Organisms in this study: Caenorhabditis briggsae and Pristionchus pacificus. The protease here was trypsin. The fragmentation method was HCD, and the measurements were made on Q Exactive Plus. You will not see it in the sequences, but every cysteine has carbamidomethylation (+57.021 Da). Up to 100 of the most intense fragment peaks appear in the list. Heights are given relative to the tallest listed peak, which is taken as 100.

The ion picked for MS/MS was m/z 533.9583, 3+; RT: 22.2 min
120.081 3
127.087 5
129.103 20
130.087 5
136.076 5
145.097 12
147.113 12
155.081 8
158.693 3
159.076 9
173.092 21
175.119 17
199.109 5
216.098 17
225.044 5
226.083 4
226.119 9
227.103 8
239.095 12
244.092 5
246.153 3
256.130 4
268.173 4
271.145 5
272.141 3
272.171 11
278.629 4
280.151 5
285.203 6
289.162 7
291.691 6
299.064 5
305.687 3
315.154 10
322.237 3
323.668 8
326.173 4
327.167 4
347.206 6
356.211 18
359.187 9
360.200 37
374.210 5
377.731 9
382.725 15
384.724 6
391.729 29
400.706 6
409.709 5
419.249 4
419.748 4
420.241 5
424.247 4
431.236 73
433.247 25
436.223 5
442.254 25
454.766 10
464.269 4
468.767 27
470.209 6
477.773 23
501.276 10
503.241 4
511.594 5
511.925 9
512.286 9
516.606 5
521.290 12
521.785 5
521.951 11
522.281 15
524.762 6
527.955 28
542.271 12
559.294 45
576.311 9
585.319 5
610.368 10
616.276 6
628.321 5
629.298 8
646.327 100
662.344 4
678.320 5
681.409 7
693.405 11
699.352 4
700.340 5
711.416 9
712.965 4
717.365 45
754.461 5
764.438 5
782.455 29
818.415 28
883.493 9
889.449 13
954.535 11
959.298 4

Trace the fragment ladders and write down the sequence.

Converting the precursor at m/z 533.9583 (3+) to neutral mass gives 1598.853 Da.

From the C-terminus, the y series, with water plus one proton (19.018) as its origin:
y1 175.119: +156.101 = R
y2 289.162: +114.043 = N
y3 360.200: +71.038 = A
y4 431.236: +71.036 = A
y5 559.294: +128.058 = Q
y6 646.327: +87.033 = S
y7 717.365: +71.038 = A
y8 818.415: +101.050 = T
y9 889.449: +71.034 = A
From the end of the y ladder to the whole peptide (MH+): 710.41 = a gap (residues unknown)

b ladder as read from the N-terminus, with a proton (1.007) as the base:
b2 285.203: +284.196 = perhaps K + R (order unknown)
b(n) 610.368: +325.165 = a gap (residues unknown)
b(n) 711.416: +101.048 = T
b(n) 782.455: +71.039 = A
b(n) 883.493: +101.038 = T
b(n) 954.535: +71.042 = A

Together the steps give [284.196][325.165]TATASQAANR, with each open stretch written as its mass.

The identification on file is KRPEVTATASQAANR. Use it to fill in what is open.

Gap 284.196 -> KR (284.196)
Gap 325.165 -> PEV (325.164)
Peptide mass: 1598.849 Da (calculated).

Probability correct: 0.99
Identified fragments: 145.097 [TA-CO internal]; 155.081 [TA-H2O internal]; 159.076 [AS internal]; 173.092 [TA internal]; 175.119 [y1+]; 199.109 [PE-CO internal]; 216.098 [SQ internal]; 227.103 [PE internal]; 268.173 [b2-NH3+]; 280.151 [y5++]; 285.203 [b2+]; 289.162 [y2+]; 305.687 [b5++]; 315.154 [y6-NH3++]; 323.668 [y6++]; 326.173 [PEV internal]; 347.206 [b6-H2O++]; 356.211 [b6++]; 359.187 [y7++]; 360.200 [y3+]; 382.725 [b7-H2O++]; 391.729 [b7++]; 400.706 [y8-H2O++]; 409.709 [y8++]; 431.236 [y4+]; 433.247 [b8-H2O++]; 436.223 [y9-H2O++]; 442.254 [b8++]; 468.767 [b9-H2O++]; 477.773 [b9++]; 512.286 [b10-H2O++]; 521.290 [b10++]; 527.955 [precursor-H2O+++]; 542.271 [y5-NH3+]; 559.294 [y5+]; 576.311 [b11-H2O++]; 585.319 [b11++]; 610.368 [b5+]; 628.321 [y6-H2O+]; 629.298 [y6-NH3+]; 646.327 [y6+]; 693.405 [b6-H2O+]; 699.352 [y7-H2O+]; 700.340 [y7-NH3+]; 711.416 [b6+]; 717.365 [y7+]; 754.461 [a7+]; 764.438 [b7-H2O+]; 782.455 [b7+]; 818.415 [y8+]; 883.493 [b8+]; 889.449 [y9+]; 954.535 [b9+]